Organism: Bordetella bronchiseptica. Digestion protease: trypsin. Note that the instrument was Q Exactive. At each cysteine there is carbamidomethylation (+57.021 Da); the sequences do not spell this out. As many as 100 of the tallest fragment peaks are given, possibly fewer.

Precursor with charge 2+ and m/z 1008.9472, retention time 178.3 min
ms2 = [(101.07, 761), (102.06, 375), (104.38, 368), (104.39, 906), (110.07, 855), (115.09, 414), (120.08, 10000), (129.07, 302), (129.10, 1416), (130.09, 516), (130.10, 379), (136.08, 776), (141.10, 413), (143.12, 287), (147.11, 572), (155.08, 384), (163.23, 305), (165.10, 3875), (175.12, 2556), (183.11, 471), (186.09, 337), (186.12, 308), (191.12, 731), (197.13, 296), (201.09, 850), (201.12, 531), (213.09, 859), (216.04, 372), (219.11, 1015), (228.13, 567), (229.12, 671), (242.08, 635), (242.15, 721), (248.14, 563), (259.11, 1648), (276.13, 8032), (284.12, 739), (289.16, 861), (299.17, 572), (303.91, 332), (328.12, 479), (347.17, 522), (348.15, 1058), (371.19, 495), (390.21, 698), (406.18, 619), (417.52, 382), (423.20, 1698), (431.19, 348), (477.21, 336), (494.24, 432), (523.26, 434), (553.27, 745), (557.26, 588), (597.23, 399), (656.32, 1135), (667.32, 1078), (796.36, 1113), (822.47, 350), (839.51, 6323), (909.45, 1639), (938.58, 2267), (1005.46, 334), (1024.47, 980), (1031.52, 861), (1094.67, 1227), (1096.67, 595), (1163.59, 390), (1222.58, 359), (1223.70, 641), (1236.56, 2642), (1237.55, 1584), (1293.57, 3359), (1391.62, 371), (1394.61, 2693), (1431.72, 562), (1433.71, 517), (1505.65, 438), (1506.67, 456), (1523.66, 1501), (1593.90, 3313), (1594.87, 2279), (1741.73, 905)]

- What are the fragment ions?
  175.12 = y1; 289.16 = y2; 390.21 = y3; 553.27 = y4; 667.32 = y5; 796.36 = y6; 909.45 = y7; 1024.47 = y8; 1236.56 = y10; 1293.57 = y11; 1394.61 = y12; 1523.66 = y13; 276.13 = b2; 423.20 = b3; 494.24 = b4; 1505.65 = y13-H2O; 259.11 = b2-NH3; 406.18 = b3-NH3; 477.21 = b4-NH3; 248.14 = a2; 155.08 = GP internal; 191.12 = FA-CO internal; 201.09 = AE internal; 201.12 = DI-CO internal; 213.09 = PD internal; 219.11 = FA internal; 229.12 = DI internal; 328.12 = PDD internal; 347.17 = QFA internal; 348.15 = FAE internal; 101.07 = immonium Q; 102.06 = immonium E; 120.08 = immonium F; 136.08 = immonium Y

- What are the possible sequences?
  1) FQFAETGPDDIENYTNR [99%]

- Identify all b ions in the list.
  b2, b3 and b4.

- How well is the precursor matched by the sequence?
  Taking 1008.9503 as the calculated m/z, the error equals -3.1 ppm.

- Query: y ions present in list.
  y1, y2, y3, y4, y5, y6, y7, y8, y10, y11, y12 and y13.